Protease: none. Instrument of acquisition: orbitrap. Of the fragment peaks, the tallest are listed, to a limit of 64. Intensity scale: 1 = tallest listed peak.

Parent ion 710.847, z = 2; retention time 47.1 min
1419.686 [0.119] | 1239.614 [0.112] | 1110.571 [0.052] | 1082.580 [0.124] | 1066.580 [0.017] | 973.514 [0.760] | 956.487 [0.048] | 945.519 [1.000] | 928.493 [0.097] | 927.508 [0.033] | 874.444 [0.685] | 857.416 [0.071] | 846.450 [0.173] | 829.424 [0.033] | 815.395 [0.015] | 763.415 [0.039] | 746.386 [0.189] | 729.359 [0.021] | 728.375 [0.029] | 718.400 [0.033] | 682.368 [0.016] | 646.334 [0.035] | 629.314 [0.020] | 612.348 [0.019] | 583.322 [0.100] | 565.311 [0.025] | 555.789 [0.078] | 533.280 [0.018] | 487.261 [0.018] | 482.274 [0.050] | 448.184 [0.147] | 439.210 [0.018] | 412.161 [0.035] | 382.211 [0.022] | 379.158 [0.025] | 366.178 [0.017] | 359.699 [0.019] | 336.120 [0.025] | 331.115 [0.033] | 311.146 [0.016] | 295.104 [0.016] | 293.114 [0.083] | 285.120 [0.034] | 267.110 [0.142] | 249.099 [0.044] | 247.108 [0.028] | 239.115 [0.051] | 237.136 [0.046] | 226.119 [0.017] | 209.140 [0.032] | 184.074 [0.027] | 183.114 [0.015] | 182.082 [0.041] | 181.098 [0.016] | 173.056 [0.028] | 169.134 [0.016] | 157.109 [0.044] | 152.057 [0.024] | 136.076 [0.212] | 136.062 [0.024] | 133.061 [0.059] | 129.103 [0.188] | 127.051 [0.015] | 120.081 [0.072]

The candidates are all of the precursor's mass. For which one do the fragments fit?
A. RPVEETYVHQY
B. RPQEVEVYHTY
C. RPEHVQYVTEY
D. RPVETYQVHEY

D, namely RPVETYQVHEY. Matched ions (b and y): 3 for A, 2 for B, 4 for C and 11 for D.

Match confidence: 0.99
Peak annotations:
ion	m/z
y1	182.082
y3	448.184
b4	482.274
b5	583.322
b6	746.386
b7	874.444
b8	973.514
b8++	487.261
b9	1110.571
b9++	555.789
b10	1239.614
y2-H2O	293.114
b2-NH3	237.136
b5-H2O	565.311
b6-H2O	728.375
b6-NH3	729.359
b7-NH3	857.416
b8-NH3	956.487
a7	846.450
a8	945.519
a9	1082.580
HE-CO internal	239.115
HE-H2O internal	249.099
HE internal	267.110
VHE internal	366.178
immonium Y	136.076